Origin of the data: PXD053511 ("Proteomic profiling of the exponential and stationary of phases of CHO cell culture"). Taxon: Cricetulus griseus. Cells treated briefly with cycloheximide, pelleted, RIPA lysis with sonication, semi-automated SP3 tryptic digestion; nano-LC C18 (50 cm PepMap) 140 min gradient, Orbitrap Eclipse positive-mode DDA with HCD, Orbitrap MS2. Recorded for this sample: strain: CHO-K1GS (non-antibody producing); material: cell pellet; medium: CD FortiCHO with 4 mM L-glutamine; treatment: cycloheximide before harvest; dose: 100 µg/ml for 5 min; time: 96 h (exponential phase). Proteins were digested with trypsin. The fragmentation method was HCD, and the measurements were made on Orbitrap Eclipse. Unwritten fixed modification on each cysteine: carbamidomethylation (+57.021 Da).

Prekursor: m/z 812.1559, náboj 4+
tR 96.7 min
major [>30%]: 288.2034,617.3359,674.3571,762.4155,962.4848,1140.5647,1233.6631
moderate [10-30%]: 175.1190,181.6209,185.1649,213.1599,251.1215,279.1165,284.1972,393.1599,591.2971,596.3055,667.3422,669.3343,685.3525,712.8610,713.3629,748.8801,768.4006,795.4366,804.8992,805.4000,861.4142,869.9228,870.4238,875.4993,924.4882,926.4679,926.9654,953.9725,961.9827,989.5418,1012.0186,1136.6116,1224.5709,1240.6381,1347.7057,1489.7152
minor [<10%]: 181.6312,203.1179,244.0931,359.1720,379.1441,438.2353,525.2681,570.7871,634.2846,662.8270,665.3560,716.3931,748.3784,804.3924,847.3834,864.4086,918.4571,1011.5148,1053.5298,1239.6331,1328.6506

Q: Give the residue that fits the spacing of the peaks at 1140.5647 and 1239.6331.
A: Difference 99.0684, in line with valine (V) (residue mass 99.0684).

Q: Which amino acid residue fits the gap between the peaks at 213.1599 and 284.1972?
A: Between the peaks lies a gap of 71.0373, matching alanine (A), for which the residue mass is 71.0371.

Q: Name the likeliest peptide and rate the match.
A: LVAFCPFSSSQVALENANAVSEGVVHEDLR (very high)

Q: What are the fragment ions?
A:
mz,ion
175.1190,y1
185.1649,a2
213.1599,b2
284.1972,b3
288.2034,y2
379.1441,int AFC
570.7871,y10²⁺
591.2971,b5
634.2846,int PFSSSQ
669.3343,y5
712.8610,y13²⁺
713.3629,y13²⁺ iso1
748.3784,y14²⁺
748.8801,y14²⁺ iso1
768.4006,y6
804.3924,y23³⁺
805.4000,y15²⁺
861.4142,y16-NH3²⁺
869.9228,y16²⁺
870.4238,y16²⁺ iso1
924.4882,y8
926.4679,y17²⁺
926.9654,y17²⁺ iso1
961.9827,y18²⁺
962.4848,y18²⁺ iso1
1011.5148,y19²⁺
1012.0186,y19²⁺ iso1
1053.5298,y9
1140.5647,y10
1224.5709,b11
1239.6331,y11
1240.6381,y11 iso1

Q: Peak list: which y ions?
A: y1, y2, y5, y6, y8, y9, y10, y11, y13, y14, y15, y16, y17, y18, y19 and y23.